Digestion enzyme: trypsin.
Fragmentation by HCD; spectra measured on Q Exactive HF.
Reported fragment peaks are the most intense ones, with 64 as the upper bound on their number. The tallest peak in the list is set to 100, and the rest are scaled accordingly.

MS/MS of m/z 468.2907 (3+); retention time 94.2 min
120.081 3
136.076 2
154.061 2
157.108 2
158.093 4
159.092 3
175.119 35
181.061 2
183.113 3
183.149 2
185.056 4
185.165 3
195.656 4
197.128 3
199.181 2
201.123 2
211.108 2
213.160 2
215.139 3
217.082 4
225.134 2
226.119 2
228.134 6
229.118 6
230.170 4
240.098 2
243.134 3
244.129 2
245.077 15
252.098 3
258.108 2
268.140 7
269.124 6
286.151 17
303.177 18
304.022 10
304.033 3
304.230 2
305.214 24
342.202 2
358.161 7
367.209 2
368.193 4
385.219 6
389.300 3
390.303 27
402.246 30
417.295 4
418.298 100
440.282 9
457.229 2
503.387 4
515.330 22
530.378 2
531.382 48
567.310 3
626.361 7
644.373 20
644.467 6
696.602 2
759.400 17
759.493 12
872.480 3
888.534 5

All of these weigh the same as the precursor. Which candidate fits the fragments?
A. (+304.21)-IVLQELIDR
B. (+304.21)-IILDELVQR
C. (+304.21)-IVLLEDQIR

Select B ((+304.21)-IILDELVQR).

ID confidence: secure, 99%
Fragment matches: {"y1-H2O": 157.11, "y1-NH3": 158.09, "y1": 175.12, "int(LV-CO)": 185.17, "int(LD-CO)": 201.12, "int(LV)": 213.16, "int(EL-CO)": 215.14, "int(DE-CO)": 217.08, "int(VQ)": 228.13, "int(LD)": 229.12, "int(EL)": 243.13, "int(DE)": 245.08, "y2-NH3": 286.15, "y2": 303.18, "intact tag": 305.21, "int(ILD)": 342.20, "int(LDE)": 358.16, "y3-NH3": 385.22, "a1": 390.30, "y3": 402.25, "b1": 418.30, "int(DELV)": 457.23, "a2": 503.39, "y4": 515.33, "b2": 531.38, "y5-H2O": 626.36, "y5": 644.37, "b3": 644.47, "y6": 759.40, "b4": 759.49, "y7": 872.48, "b5": 888.53}